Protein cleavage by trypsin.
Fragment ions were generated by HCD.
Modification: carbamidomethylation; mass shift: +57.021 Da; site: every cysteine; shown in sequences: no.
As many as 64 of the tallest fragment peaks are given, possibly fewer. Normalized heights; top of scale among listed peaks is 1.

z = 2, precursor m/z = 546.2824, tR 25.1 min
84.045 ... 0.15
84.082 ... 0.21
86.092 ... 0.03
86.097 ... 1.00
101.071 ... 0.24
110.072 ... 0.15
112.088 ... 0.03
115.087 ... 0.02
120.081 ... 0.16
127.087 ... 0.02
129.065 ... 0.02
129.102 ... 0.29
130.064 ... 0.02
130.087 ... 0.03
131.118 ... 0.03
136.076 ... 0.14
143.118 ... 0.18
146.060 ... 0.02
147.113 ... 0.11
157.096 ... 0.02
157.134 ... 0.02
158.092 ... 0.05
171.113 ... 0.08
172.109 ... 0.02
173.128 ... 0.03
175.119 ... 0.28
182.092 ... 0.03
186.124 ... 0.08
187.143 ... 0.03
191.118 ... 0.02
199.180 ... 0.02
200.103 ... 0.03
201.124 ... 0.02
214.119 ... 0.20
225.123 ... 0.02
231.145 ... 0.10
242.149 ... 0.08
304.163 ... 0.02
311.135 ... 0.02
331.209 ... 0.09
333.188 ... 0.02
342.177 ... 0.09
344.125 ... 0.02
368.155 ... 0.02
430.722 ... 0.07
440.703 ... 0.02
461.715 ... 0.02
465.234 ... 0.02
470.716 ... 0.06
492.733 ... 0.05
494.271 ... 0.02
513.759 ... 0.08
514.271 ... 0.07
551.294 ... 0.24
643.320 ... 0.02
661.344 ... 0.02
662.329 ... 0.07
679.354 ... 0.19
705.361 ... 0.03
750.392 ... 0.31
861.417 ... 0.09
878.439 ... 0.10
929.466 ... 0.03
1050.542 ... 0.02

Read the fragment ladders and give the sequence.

Precursor m/z 546.2824 at 2+ works out to 1090.550 Da neutral mass.

Start at 19.018 (water plus a proton) and follow the y series from the C-terminus:
y1 175.119: +156.101 = R
y ion 331.209: +156.090 = possibly R, or G + V
y ion 494.271: +163.062 = Y
y ion 551.294: +57.023 = G
y ion 679.354: +128.060 = Q
y ion 750.392: +71.038 = A
y ion 878.439: +128.047 = Q
Delta mass, final y ion to intact peptide (MH+): 213.12 = possibly G + R, or N + V

Beginning at a proton (1.007), read the b ions from the N-terminus:
b2 214.119: +213.112 = possibly G + R, or N + V
b3 342.177: +128.058 = Q

Reading, N- to C-terminus: {213.112}QAQGY{156.090}R (unresolved stretches are given as masses).

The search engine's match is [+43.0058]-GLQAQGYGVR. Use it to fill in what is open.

[+43.0058]-GL accounts for the 213.112 gap (calc. 213.111).
GV accounts for the 156.090 gap (calc. 156.090).
Total: 1090.552 Da calculated, 1090.550 Da from the precursor.

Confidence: 99%
Fragment assignments:
ion	m/z
imm. L/I	86.097
y7	750.392
int(GV-CO)	129.102
y1	175.119
y5	551.294
imm. Q	101.071
b2	214.119
y6	679.354
imm. Q-NH3	84.045
imm. Y	136.076
y8	878.439
b3	342.177
y3	331.209
y8-NH3	861.417
int(LQ)	242.149
a2	186.124
y6-NH3	662.329
y1-NH3	158.092
int(QA)	200.103
imm. R-NH3	112.088
y4	494.271
int(GV)	157.096
int(QA-CO)	172.109